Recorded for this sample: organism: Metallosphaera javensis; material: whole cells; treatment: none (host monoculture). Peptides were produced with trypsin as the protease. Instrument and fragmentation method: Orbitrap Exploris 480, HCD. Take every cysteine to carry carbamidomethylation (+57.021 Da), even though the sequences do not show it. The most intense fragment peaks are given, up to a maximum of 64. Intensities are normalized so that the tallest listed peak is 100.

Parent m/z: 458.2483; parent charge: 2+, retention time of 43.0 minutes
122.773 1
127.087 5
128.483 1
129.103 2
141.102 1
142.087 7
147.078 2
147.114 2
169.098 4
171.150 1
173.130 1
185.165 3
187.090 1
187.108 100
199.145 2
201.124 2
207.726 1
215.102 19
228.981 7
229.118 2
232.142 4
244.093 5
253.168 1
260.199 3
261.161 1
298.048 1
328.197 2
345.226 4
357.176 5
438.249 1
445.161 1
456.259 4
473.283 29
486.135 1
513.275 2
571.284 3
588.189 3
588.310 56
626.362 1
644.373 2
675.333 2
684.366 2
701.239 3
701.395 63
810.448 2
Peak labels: 232.142 = y2 +RG | 345.226 = y3 +L | 473.283 = y4 +Q | 588.310 = y5 +D | 701.395 = y6 +I | 215.102 = b2 +DV | 571.284 = b5 +IDQ | 684.366 = b6 +L | 328.197 = y3-NH3 | 456.259 = y4-NH3 | 187.108 = a2 | 201.124 = int. ID-CO | 229.118 = int. ID | 244.093 = int. DQ | 357.176 = int. IDQ
Putative IDs:
* DVIDQLRG [99%]
PTMs: none
Elemental formula: C38H66N12O14
Mass error: -0.1 ppm
Matched intensity: 82%
Bond coverage: 5 of 7
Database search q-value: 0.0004
Measured neutral mass: 914.482 Da